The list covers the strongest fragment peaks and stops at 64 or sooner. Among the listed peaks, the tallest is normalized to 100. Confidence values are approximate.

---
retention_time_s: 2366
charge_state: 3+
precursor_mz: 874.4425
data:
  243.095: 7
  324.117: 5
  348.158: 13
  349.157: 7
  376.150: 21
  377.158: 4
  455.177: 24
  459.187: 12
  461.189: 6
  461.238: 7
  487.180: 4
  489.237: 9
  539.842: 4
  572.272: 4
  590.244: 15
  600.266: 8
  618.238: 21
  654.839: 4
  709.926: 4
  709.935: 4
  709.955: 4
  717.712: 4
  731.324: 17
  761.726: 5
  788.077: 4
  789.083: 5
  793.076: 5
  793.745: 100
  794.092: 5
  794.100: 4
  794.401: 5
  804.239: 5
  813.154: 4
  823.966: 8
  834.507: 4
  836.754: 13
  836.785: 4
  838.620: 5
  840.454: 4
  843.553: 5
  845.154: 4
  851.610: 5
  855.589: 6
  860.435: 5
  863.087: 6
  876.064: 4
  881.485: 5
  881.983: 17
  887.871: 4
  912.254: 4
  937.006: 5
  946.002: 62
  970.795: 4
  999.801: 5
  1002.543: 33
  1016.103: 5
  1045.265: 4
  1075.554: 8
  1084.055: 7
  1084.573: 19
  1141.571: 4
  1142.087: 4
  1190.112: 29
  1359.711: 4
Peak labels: 539.842 -> y9(2+), 823.966 -> y14(2+), 881.485 -> y15(2+), 946.002 -> y16(2+), 1002.543 -> y17(2+), 1084.055 -> y18(2+), 1141.571 -> y19(2+), 1190.112 -> y20(2+), 793.745 -> y20(3+), 836.754 -> y21(3+), 243.095 -> b2, 455.177 -> b4, 618.238 -> b5, 731.324 -> b6, 937.006 -> y16-18(2+), 1075.554 -> y18-17(2+), 590.244 -> a5, 376.150 -> PDY internal, 489.237 -> PDYI internal
Top candidate: (ac)-AEPDYIEDDNPELIRPQKLINP (confidence 90%)
Elemental formula: C116H181N29O40 | Monoisotopic mass: 2620.3021 Da | Error: +1.4 ppm | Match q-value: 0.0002 | From protein: Protein FAM107B (Fam107b, Q3TGF2) | Location: 2-23 | Protein's organism: Mus musculus | Precursor neutral mass: 2620.306 Da

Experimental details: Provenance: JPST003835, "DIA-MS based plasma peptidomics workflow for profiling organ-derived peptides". This sample is of Mus musculus origin. Endogenous peptide extraction from mouse plasma (6 µL equivalent) and organs (400 µg equivalent); timsTOF HT LC-MS with DDA and DIA acquisition; some liver DDA runs compare precursor charge ranges 1-5 and 2-5. Prep note: protease digestion skipped. Spectra from timsTOF HT.